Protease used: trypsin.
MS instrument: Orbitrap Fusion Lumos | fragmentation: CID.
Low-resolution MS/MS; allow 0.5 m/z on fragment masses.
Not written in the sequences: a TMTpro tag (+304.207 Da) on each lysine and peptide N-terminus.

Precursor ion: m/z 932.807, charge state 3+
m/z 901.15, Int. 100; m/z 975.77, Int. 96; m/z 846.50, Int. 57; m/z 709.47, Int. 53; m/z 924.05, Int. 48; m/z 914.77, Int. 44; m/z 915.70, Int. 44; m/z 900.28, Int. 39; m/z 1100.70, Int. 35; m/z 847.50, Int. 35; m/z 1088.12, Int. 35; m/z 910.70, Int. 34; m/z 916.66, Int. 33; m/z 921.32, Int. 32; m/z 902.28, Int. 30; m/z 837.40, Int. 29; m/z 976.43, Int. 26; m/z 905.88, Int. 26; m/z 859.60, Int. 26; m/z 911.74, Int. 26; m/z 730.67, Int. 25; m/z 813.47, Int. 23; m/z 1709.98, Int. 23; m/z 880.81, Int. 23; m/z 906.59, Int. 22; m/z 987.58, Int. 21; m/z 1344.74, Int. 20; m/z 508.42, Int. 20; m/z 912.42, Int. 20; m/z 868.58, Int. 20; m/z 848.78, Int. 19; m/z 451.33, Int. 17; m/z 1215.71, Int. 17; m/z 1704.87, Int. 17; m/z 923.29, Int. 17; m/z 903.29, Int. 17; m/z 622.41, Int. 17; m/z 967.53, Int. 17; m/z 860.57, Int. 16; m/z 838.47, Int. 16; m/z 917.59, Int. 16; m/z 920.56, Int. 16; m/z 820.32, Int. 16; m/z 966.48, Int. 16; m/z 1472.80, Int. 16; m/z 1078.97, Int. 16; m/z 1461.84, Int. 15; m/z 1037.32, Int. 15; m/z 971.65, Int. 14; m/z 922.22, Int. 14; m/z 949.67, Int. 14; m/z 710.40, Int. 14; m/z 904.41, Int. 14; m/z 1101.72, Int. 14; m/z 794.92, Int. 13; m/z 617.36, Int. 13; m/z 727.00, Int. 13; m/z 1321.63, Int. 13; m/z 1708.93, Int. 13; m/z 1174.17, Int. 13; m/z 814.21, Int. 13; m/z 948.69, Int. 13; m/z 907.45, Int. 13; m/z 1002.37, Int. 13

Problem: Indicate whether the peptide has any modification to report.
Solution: No, there is none to report.

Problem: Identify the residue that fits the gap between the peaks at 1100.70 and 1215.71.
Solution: Spacing 115.01 -> aspartate (D), residue mass 115.03.

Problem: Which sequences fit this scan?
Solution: QLALEQLDEQDGDAEQSNGK (almost certain)

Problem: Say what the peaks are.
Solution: 709.47 is y4; 1100.70 is b7; 1088.12 is b17²⁺; 837.40 is y5; 905.88 is y14²⁺; 859.60 is b5; 730.67 is b4; 880.81 is b13²⁺; 987.58 is b6; 1344.74 is b9; 508.42 is y2; 848.78 is y13²⁺; 451.33 is y1; 1215.71 is b8; 622.41 is y3; 860.57 is b5 M+1; 838.47 is y5 M+1; 966.48 is y6; 1472.80 is b10; 971.65 is b15-H2O²⁺; 710.40 is y4 M+1; 1101.72 is b7 M+1; 617.36 is b3; 727.00 is y11²⁺; 814.21 is b12-H2O²⁺

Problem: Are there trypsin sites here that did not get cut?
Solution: No missed cleavages.

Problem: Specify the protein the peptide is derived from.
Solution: Ubiquitin carboxyl-terminal hydrolase 48 (USP48, Q86UV5), residues 604 to 623.

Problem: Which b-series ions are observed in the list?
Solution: b3, b4, b5, b6, b7, b8, b9, b10, b13 and b17.

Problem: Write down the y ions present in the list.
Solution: y1, y2, y3, y4, y5, y6, y11, y13 and y14.